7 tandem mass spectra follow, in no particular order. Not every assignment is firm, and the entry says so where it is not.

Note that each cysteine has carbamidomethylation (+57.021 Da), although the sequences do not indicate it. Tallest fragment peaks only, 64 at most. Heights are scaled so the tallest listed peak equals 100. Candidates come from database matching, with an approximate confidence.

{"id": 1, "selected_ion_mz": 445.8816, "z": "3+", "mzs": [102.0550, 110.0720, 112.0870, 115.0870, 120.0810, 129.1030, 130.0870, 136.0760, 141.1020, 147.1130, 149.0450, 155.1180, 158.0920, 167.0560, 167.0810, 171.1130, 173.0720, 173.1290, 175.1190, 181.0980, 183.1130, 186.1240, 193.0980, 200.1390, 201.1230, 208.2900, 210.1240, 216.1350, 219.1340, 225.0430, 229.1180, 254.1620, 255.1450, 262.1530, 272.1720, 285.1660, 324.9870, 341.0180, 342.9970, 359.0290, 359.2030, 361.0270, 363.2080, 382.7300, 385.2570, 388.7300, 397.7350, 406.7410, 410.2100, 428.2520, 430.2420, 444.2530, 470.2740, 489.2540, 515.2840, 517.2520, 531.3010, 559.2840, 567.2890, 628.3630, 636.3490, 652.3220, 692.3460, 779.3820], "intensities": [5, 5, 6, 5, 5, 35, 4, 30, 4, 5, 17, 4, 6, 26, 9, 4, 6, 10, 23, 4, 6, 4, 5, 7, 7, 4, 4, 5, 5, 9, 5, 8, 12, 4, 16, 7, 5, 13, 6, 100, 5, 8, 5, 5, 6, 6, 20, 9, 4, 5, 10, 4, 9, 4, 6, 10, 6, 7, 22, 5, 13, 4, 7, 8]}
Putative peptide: SKLDSAPS[Phospho]PTPR (confidence 0.80) / SKLDS[Phospho]APSPTPR (confidence 0.05)
The doubt is over which residue is modified.
Neutral mass: 1334.623 Da
Peak annotations (first sequence): 175.1190 (y1), 272.1720 (y2), 470.2740 (y4), 216.1350 (b2), 444.2530 (b4), 158.0920 (y1-NH3), 254.1620 (y2-H2O), 255.1450 (y2-NH3), 636.3490 (y6-H3PO4), 112.0870 (Imm-R-NH3)

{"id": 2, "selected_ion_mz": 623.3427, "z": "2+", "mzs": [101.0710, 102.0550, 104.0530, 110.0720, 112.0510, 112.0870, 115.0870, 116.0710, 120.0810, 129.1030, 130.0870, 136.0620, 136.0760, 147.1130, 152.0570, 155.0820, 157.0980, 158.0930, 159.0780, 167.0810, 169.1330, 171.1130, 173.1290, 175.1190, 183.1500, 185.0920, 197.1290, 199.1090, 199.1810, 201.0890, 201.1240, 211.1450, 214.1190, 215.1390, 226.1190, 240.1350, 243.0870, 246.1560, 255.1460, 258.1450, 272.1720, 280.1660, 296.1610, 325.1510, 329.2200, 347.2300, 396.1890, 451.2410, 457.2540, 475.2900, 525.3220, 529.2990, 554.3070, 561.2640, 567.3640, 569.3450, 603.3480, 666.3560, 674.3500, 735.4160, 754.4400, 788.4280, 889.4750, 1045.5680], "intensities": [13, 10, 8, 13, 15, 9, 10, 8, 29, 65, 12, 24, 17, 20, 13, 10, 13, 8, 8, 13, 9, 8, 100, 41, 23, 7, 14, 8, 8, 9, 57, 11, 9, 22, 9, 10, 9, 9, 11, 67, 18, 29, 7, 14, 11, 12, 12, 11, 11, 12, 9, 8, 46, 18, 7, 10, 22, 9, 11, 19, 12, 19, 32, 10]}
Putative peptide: SLGVTGQGAGASLK (confidence 0.99)
Neutral mass: 1244.671 Da
Peak annotations: 147.1130 (y1), 347.2300 (y3), 475.2900 (y5), 603.3480 (y7), 788.4280 (y9), 889.4750 (y10), 1045.5680 (y12), 201.1240 (b2), 258.1450 (b3), 129.1030 (y1-H2O), 130.0870 (y1-NH3), 329.2200 (y3-H2O), 529.2990 (y6-NH3), 240.1350 (b3-H2O), 173.1290 (a2), 101.0710 (Imm-Q)

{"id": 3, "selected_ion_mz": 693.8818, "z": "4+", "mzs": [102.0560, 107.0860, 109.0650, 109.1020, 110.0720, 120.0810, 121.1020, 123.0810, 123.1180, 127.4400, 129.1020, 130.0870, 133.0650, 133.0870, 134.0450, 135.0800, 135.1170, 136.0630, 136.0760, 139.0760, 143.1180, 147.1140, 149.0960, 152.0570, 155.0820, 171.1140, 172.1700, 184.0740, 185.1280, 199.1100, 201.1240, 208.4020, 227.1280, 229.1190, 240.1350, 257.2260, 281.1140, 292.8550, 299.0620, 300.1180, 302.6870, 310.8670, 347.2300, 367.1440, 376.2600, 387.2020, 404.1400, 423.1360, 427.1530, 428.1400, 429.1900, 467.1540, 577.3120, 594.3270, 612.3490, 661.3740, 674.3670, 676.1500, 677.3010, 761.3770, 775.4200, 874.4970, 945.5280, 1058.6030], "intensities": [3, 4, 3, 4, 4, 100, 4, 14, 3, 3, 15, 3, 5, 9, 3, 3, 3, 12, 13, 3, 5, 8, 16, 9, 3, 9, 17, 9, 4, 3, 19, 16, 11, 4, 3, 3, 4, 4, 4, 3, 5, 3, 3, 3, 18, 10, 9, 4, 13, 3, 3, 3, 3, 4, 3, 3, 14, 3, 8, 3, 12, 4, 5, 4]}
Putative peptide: LSGPGTVLAGFGAGVTESLLAVTPTESIK (confidence 0.90)
Neutral mass: 2771.498 Da
Peak annotations: 147.1140 (y1), 347.2300 (y3), 577.3120 (y5), 674.3670 (y6), 775.4200 (y7), 874.4970 (y8), 945.5280 (y9), 1058.6030 (y10), 201.1240 (b2), 129.1020 (y1-H2O), 130.0870 (y1-NH3), 240.1350 (b3-H2O), 594.3270 (b7-H2O), 102.0560 (Imm-E), 120.0810 (Imm-F)

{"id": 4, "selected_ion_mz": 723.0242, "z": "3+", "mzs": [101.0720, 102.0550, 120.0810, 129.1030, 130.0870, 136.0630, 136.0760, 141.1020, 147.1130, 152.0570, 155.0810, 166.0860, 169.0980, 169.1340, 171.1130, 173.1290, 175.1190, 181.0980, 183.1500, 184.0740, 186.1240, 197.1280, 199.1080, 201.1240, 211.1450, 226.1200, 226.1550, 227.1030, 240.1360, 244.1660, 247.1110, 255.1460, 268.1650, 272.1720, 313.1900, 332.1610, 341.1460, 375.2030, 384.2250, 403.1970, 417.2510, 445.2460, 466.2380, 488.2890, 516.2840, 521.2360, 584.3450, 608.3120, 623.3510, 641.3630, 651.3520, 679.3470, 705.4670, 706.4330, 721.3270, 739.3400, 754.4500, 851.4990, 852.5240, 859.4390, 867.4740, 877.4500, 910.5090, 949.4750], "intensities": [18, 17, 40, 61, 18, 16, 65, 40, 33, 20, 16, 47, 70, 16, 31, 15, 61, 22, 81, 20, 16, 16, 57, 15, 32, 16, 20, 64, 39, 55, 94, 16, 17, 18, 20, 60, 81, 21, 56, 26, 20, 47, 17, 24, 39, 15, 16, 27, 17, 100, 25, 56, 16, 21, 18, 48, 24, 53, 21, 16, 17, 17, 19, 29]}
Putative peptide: APAYLYPTPENPLGT[Phospho]VASPK picked at isotope +1 (confidence 0.90)
Neutral mass: 2166.051 Da (M+1 peak)
Peak annotations: 147.1130 (y1), 244.1660 (y2), 739.3400 (y7), 949.4750 (y9), 169.0980 (b2), 240.1360 (b3), 403.1970 (b4), 516.2840 (b5), 679.3470 (b6), 877.4500 (b8), 129.1030 (y1-H2O), 130.0870 (y1-NH3), 226.1550 (y2-H2O), 313.1900 (y3-H2O), 384.2250 (y4-H2O), 584.3450 (y6-H3PO4), 641.3630 (y7-H3PO4), 721.3270 (y7-H2O), 754.4500 (y8-H3PO4), 851.4990 (y9-H3PO4), 466.2380 (y9-H2O^2+), 859.4390 (b8-H2O), 141.1020 (a2), 375.2030 (a4), 488.2890 (a5), 651.3520 (a6), 268.1650 (PLG internal), 332.1610 (PAY internal), 341.1460 (PEN internal), 445.2460 (PAYL internal), 608.3120 (PAYLY internal), 102.0550 (Imm-E), 136.0760 (Imm-Y)

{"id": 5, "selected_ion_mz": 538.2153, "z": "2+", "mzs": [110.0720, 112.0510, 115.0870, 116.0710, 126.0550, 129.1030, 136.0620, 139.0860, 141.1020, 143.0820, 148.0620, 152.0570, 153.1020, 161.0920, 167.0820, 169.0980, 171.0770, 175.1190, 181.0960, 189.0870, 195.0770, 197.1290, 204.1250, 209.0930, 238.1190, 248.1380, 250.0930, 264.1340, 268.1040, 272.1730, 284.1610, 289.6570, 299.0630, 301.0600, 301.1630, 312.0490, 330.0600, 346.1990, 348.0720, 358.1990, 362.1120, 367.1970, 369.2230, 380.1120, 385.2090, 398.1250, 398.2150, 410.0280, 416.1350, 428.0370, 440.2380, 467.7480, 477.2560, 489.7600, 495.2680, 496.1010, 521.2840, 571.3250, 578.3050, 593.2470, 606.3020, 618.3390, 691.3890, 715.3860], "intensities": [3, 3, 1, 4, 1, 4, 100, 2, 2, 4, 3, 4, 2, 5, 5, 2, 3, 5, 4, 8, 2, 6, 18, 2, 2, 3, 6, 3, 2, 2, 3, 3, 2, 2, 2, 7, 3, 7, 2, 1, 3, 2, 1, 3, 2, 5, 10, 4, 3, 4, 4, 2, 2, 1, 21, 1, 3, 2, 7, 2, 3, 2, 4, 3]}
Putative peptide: STLT[Phospho]PPGS[Phospho]R (confidence 0.90)
Neutral mass: 1074.416 Da
Peak annotations: 175.1190 (y1), 593.2470 (y5), 189.0870 (b2), 301.1630 (y3-H3PO4), 398.2150 (y4-H3PO4), 495.2680 (y5-H3PO4), 248.1380 (y5-H3PO4^2+), 171.0770 (b2-H2O), 284.1610 (b3-H2O), 385.2090 (b4-H3PO4), 161.0920 (a2)

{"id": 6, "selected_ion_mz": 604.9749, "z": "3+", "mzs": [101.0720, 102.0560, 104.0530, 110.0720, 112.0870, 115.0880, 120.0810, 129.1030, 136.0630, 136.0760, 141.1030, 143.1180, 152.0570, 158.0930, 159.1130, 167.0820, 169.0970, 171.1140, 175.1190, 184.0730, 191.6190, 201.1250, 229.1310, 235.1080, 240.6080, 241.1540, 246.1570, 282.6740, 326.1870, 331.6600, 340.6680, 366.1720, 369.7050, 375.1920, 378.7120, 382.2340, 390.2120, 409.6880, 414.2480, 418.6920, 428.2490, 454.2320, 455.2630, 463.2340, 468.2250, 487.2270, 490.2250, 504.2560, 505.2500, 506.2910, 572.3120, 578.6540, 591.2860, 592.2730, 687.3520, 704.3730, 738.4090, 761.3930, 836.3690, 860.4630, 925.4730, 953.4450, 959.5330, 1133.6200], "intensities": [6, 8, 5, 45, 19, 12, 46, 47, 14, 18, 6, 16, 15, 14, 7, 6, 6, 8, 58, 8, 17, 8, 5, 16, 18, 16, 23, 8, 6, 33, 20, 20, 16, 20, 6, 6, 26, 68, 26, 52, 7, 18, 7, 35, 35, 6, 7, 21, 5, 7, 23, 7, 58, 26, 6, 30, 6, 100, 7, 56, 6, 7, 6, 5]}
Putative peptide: RRS[Phospho]VTSSVVGLSNGSAR (confidence 0.99)
Neutral mass: 1811.903 Da
Peak annotations: 175.1190 (y1), 246.1570 (y2), 390.2120 (y4), 504.2560 (y5), 591.2860 (y6), 704.3730 (y7), 761.3930 (y8), 860.4630 (y9), 959.5330 (y10), 240.6080 (b3^2+), 340.6680 (b5^2+), 158.0930 (y1-NH3), 229.1310 (y2-NH3), 487.2270 (y5-NH3), 687.3520 (y7-NH3), 382.2340 (b3-H3PO4), 191.6190 (b3-H3PO4^2+), 241.1540 (b4-H3PO4^2+), 331.6600 (b5-H2O^2+), 378.7120 (b7-H3PO4^2+), 418.6920 (b7-H2O^2+), 428.2490 (b8-H3PO4^2+), 468.2250 (b8-H2O^2+), 506.2910 (b10-H3PO4^2+), 572.3120 (precursor-H3PO4^3+), 143.1180 (GL-CO internal), 171.1140 (GL internal), 201.1250 (VT internal), 375.1920 (VTSS internal), 112.0870 (Imm-R-NH3)

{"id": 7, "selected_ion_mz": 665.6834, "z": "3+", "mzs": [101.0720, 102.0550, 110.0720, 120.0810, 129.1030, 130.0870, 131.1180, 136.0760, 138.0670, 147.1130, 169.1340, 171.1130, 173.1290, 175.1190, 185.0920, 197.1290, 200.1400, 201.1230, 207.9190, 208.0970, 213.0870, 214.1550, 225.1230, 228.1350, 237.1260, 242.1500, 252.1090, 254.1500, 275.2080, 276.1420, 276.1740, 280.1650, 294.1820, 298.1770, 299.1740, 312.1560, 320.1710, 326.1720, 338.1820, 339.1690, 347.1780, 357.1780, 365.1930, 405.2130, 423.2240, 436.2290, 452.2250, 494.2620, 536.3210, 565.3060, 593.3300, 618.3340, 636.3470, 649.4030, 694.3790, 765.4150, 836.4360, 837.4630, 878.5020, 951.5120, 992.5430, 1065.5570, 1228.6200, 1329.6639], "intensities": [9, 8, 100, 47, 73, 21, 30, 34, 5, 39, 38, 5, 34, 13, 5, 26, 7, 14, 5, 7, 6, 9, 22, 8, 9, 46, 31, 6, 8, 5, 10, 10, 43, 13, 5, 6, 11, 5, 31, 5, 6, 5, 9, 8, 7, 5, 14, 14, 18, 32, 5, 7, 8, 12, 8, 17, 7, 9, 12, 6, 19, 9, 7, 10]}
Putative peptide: IQLDPVTYNNGMIGGFKK (confidence 0.99)
Neutral mass: 1994.028 Da
Peak annotations: 147.1130 (y1), 275.2080 (y2), 536.3210 (y5), 649.4030 (y6), 837.4630 (y8), 951.5120 (y9), 1065.5570 (y10), 1228.6200 (y11), 1329.6639 (y12), 242.1500 (b2), 129.1030 (y1-H2O), 130.0870 (y1-NH3), 225.1230 (b2-NH3), 214.1550 (a2), 228.1350 (IGG internal), 280.1650 (PVT-H2O internal), 298.1770 (PVT internal), 312.1560 (DPV internal), 326.1720 (LDP internal), 357.1780 (QLD internal), 101.0720 (Imm-Q), 120.0810 (Imm-F), 136.0760 (Imm-Y)

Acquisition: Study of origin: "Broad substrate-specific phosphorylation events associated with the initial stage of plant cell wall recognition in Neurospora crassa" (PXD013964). The sample analysed here came from Neurospora crassa. Digested with trypsin. Acquisition instrument: Q Exactive.